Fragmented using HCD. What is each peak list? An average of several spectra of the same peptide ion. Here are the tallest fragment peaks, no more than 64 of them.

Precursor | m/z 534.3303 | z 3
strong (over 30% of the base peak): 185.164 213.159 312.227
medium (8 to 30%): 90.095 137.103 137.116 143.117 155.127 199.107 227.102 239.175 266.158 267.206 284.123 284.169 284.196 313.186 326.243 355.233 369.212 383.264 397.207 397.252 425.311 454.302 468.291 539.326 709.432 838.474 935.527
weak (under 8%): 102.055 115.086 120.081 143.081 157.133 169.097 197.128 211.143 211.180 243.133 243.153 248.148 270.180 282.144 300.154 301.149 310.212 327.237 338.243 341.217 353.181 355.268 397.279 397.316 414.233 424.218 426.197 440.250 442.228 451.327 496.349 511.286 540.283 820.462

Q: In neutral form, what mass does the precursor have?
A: That works out to 1599.969 Da: (m/z − 1.00728) × 3.

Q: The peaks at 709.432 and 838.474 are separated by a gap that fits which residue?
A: The gap is 129.042, which matches glutamate (E), residue mass 129.043.

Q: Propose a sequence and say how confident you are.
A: VLVLVAAPEGIAALEK[Label:13C(6)15N(2)] [0.99]

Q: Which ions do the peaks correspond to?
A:
ion	m/z
immonium E	102.06
internal AA-CO	115.09
y_1-H2O	137.12
internal AA	143.08
y_1	155.13
internal AP	169.10
a_2	185.16
internal PE-CO	199.11
b_2	213.16
internal PE	227.10
internal LE	243.13
y_2-H2O	266.16
internal EGI-H2O	282.14
internal PEG	284.12
y_2	284.17
internal LVA	284.20
internal EGI	300.15
b_3	312.23
internal GIAA	313.19
internal LVL	326.24
internal LVAA	355.23
internal VLVA	383.26
internal PEGI	397.21
y_3	397.25
a_4	397.32
b_4	425.31
y_4	468.29
y_5	539.33
y_7	709.43
y_8-H2O	820.46
y_8	838.47
y_9	935.53

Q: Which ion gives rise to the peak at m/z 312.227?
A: The peak at m/z 312.227 comes from b_3, that is, the first 3 residues (VLV), charge 1+.

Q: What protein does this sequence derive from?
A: Uracil phosphoribosyltransferase (upp, P0A8F0), residues 156 to 171.